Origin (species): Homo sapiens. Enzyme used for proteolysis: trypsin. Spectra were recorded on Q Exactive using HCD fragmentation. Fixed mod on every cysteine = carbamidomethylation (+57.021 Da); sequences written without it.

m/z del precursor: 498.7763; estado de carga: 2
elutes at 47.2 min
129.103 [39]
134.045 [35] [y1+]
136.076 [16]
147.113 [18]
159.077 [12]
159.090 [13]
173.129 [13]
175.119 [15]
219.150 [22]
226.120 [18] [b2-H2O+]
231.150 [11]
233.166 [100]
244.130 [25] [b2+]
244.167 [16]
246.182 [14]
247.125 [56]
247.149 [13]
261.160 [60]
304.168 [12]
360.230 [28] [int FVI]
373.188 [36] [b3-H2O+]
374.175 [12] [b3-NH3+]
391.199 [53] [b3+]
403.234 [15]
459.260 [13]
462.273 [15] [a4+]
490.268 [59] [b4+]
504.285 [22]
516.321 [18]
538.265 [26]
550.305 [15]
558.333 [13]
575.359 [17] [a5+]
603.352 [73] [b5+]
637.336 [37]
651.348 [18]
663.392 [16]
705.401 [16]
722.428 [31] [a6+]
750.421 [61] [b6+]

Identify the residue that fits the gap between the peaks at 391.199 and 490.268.
The match is valine (V): gap 99.069, residue mass 99.068.

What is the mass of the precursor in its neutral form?
The m/z less the proton mass (1.00728), all multiplied by 2, is 995.538 Da.

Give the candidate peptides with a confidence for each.
DKFVIFLD (confidence 99%)

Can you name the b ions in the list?
b2, b3, b4, b5 and b6.

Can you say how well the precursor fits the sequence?
Since the calculated m/z is 498.7737, the error works out to +5.3 ppm.

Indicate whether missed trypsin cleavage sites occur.
Cleavage did not occur after K2; the total is 1.